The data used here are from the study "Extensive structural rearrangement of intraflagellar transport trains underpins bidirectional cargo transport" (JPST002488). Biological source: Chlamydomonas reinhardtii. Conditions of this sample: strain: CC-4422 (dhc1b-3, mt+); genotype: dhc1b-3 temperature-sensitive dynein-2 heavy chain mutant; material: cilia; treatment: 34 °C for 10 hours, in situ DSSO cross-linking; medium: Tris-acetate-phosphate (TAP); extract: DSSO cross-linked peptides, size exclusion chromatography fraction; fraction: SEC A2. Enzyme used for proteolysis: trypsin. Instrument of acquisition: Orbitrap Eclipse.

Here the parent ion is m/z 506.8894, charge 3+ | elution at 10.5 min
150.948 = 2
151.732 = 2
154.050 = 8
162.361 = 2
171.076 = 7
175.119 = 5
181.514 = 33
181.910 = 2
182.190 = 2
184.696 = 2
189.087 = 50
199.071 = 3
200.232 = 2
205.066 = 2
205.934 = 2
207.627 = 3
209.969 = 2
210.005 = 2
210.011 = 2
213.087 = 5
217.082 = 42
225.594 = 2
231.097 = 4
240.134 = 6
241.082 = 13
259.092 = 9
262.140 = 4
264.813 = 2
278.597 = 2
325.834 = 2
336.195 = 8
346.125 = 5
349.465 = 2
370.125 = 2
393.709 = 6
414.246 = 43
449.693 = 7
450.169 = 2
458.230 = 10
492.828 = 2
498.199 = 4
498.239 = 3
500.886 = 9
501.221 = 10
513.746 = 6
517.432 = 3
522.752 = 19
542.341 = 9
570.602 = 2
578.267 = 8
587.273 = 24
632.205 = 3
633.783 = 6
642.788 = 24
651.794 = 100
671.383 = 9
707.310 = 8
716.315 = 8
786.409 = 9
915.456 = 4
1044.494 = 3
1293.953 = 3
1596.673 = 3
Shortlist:
  SEEEEEDEKPAAR, 0.99
Modifications: none
Theoretical neutral mass: 1517.6482 Da
Explained intensity: 78%
Bond coverage: 10 of 12
From protein: Uncharacterized protein (CHLRE_12g484900v5, A0A2K3D1R4)
Taxon: Chlamydomonas reinhardtii
Precursor neutral mass: 1517.646 Da
Residues whose order the peaks leave open: P10-A12
Peak labels:
175.119,y1
189.087,a2
199.071,b2-H2O
207.627,y4^2+
217.082,b2
231.097,int(EE-CO)
240.134,int(PAA)
241.082,int(EE-H2O)
259.092,int(EE)
336.195,y6^2+
346.125,b3
393.709,y7^2+
414.246,y4
458.230,y8^2+
500.886,p-H2O^3+
501.221,p-H2O^3+ 13C
513.746,y9-H2O^2+
522.752,y9^2+
542.341,y5
578.267,y10-H2O^2+
587.273,y10^2+
642.788,y11-H2O^2+
651.794,y11^2+
671.383,y6
707.310,y12-H2O^2+
716.315,y12^2+
786.409,y7
915.456,y8
1044.494,y9